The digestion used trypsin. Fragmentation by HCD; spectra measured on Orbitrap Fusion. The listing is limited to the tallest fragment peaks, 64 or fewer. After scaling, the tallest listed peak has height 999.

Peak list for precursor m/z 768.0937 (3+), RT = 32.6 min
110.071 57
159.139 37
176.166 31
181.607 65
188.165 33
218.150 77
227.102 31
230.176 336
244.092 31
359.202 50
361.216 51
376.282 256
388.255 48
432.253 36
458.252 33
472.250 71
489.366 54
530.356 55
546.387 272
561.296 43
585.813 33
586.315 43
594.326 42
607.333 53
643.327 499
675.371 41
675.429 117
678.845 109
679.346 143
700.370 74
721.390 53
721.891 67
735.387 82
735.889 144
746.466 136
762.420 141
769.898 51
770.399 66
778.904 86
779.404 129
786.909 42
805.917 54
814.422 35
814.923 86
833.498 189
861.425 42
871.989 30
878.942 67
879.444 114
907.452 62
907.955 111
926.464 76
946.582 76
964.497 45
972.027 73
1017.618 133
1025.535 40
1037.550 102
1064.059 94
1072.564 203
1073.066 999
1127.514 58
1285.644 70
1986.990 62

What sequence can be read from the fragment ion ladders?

A precursor at m/z 768.0937 with charge 3+ means a neutral mass of 2301.259 Da.

Reading from the C-terminal end, the y series starts at water plus a proton (19.018):
y1 376.282: +357.264 = K(+229.16)
y2 489.366: +113.084 = L/I
y3 546.387: +57.021 = G
y4 675.429: +129.042 = E
y5 746.466: +71.037 = A
y6 833.498: +87.032 = S
y7 946.582: +113.084 = L/I
y8 1017.618: +71.036 = A
Gap between the last y ion and the whole peptide (MH+): 1284.65 = a stretch of undetermined residues

The b ladder begins at 1.007 (a proton) and is read from the N-terminus:
b1 361.216: +360.209 = M with the terminal +229.16
b2 432.253: +71.037 = A
b3 561.296: +129.043 = E
b? 1285.644: +724.348 = a stretch of undetermined residues

From these steps alone: [TMT6plex]-MAE[724.348]ALSAEGLK[TMT6plex]. Each L may be isoleucine.

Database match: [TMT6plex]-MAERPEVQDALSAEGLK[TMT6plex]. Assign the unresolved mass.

RPEVQD accounts for the 724.348 gap (calc. 724.350).
The whole peptide comes to 2301.240 Da, against 2301.259 measured.

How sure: 0.99
What each peak is: y1 376.282 | y2 489.366 | y3 546.387 | y4 675.429 | y5 746.466 | y6 833.498 | y7 946.582 | y8 1017.618 | b1 361.216 | b2 432.253 | b3 561.296 | b4++ 359.202 | b6++ 472.250 | b8++ 585.813 | b9 1285.644 | b9++ 643.327 | b10++ 678.845 | b11++ 735.387 | b12++ 778.904 | b13++ 814.422 | b14++ 878.942 | b15++ 907.452 | b4-NH3 700.370 | b6-NH3 926.464 | b7-NH3 1025.535 | b12-H2O++ 769.898 | b12-NH3++ 770.399 | b13-NH3++ 805.917 | precursor-NH3+++ 762.420 | internal PE 227.102 | internal QD 244.092 | b8++ iso1 586.315 | b10++ iso1 679.346 | b11++ iso1 735.889 | b12++ iso1 779.404 | b14++ iso1 879.444 | b15++ iso1 907.955